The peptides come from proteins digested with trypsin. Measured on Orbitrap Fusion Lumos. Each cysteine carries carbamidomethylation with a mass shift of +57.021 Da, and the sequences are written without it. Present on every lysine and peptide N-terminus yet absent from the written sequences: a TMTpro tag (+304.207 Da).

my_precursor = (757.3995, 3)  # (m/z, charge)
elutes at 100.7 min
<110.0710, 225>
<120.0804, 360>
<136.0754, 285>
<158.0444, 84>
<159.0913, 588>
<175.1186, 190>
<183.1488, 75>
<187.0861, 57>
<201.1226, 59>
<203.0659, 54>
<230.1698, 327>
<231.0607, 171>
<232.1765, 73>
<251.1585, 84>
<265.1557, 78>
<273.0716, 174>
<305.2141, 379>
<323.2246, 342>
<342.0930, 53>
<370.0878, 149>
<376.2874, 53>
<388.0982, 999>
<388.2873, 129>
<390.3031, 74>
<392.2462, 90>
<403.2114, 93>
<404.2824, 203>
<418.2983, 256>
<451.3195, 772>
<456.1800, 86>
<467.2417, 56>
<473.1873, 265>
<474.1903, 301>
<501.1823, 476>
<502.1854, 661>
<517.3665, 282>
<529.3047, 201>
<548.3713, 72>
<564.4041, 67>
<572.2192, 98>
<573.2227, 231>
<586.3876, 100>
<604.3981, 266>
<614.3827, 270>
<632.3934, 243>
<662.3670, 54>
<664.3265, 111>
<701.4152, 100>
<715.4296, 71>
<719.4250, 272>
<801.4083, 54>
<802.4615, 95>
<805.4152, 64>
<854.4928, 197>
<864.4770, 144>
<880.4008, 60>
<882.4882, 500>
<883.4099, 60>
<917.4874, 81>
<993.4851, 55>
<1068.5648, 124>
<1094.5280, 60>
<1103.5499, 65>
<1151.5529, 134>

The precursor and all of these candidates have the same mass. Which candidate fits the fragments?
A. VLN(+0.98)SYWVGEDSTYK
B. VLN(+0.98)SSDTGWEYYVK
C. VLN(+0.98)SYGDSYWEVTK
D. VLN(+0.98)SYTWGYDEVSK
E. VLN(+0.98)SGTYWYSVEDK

A; VLN(+0.98)SYWVGEDSTYK. Matched fragment ions of the b and y series: 12 for A, 5 for B, 6 for C, 6 for D and 5 for E.

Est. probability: 0.99
Peak identities: y1 = 451.32; Imm-W = 159.09; b5 = 882.49; tag ion = 305.21; Imm-Y = 136.08; b2 = 517.37; b4 = 719.43; y2 = 614.38; a3 = 604.40; b3 = 632.39; b1 = 404.28; a5 = 854.49; b5-H2O = 864.48; b6 = 1068.56; b4-H2O = 701.42; y4 = 802.46; y5 = 917.49; y3 = 715.43; y7 = 1103.55; a1 = 376.29